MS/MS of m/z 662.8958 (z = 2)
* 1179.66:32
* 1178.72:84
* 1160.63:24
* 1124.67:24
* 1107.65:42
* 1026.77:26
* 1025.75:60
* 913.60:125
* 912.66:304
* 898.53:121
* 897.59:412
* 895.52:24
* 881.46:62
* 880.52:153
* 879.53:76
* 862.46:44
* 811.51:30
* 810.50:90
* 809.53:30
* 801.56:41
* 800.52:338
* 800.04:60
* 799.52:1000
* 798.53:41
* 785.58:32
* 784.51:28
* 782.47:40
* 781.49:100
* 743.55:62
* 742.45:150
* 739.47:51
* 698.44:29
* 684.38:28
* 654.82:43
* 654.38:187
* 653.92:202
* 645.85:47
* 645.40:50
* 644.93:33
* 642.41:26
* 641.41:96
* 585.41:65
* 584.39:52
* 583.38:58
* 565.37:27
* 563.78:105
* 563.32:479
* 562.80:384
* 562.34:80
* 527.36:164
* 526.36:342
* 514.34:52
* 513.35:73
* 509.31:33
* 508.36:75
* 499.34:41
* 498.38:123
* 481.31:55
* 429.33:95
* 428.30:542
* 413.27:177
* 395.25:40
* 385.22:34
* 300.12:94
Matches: {"LGELLGTNVPLAK": 0.99}
Error: +0.6 ppm; Explained intensity: 67%; Bonds covered: 9 of 12; Source protein: Phosphoglycerate kinase (pgk, B7GQU7); Location: 79-91; Protein's organism: Bifidobacterium longum; Order not shown by the fragments: L1-E3, P10-L11
Ion assignments: b3 = 300.12, a4 = 385.22, b4-H2O = 395.25, b4 = 413.27, y4 = 428.30, y4 M+1 = 429.33, a5 = 498.38, b5-H2O = 508.36, b5-H2O M+1 = 509.31, y10²⁺ = 513.35, b5 = 526.36, y5 = 527.36, b6-H2O = 565.37, b6 = 583.38, y6 = 641.41, y6 M+1 = 642.41, precursor-H2O²⁺ = 653.92, b7 = 684.38, y7 = 742.45, y7 M+1 = 743.55, b8-NH3 or y8-H2O = 781.49, b8 = 798.53, y8 = 799.52, b9-H2O = 879.53, b9-NH3 = 880.52, b9-NH3 M+1 = 881.46, y9-NH3 = 895.52, b9 = 897.59, b9 M+1 = 898.53, y9 = 912.66, y9 M+1 = 913.60, y10 = 1025.75, y10 M+1 = 1026.77, b11 = 1107.65, b12-H2O = 1160.63, b12 = 1178.72, b12 M+1 = 1179.66

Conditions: The study covers Bifidobacterium longum subsp. infantis and Bifidobacterium longum subsp. infantis ATCC 15697 = JCM 1222 = DSM 20088. Experimental condition: strain: ATCC 15697 (UMA 272); material: cells; medium: modified MRS with L-cysteine 0.03% only; time: mid-exponential phase. Digestion protease: trypsin. Acquisition was done on Orbitrap Fusion. Low-resolution MS/MS; allow 0.5 m/z on fragment masses.